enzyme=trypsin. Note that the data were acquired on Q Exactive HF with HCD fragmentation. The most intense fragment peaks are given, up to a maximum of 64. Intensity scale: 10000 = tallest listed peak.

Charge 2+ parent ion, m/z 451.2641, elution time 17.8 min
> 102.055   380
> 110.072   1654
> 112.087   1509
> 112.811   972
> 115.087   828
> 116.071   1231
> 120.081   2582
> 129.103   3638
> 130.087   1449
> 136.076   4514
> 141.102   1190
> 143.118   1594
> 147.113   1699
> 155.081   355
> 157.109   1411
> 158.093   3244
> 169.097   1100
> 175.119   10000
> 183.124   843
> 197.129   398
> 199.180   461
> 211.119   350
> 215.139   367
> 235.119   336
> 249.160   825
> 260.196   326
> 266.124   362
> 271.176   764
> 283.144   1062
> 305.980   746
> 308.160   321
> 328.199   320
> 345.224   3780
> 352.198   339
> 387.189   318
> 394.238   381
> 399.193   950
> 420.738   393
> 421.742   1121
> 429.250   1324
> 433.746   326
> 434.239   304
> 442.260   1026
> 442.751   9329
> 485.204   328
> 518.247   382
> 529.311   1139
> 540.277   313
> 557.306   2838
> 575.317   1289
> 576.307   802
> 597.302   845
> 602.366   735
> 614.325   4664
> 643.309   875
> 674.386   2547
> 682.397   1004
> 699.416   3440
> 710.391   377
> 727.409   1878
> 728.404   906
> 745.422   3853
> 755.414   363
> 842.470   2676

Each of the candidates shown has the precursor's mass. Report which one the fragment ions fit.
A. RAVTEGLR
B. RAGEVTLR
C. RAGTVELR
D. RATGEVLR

It's A: RAVTEGLR. Matched b and y ions per candidate: 8 for A, 5 for B, 5 for C and 5 for D.

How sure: confident
Marked peaks: immonium E (102.055) | immonium R-NH3 (112.087) | y(1)-H2O (157.109) | y(1)-NH3 (158.093) | y(1) (175.119) | b(2)-NH3 (211.119) | y(2)-NH3 (271.176) | y(3)-NH3 (328.199) | y(3) (345.224) | internal VTEG (387.189) | parent-H2O²⁺ (442.260) | parent-NH3²⁺ (442.751) | a(5) (529.311) | b(5)-NH3 (540.277) | b(5) (557.306) | y(5) (575.317) | b(6)-NH3 (597.302) | b(6) (614.325) | y(6) (674.386) | a(7) (699.416) | b(7)-NH3 (710.391) | b(7) (727.409) | y(7) (745.422)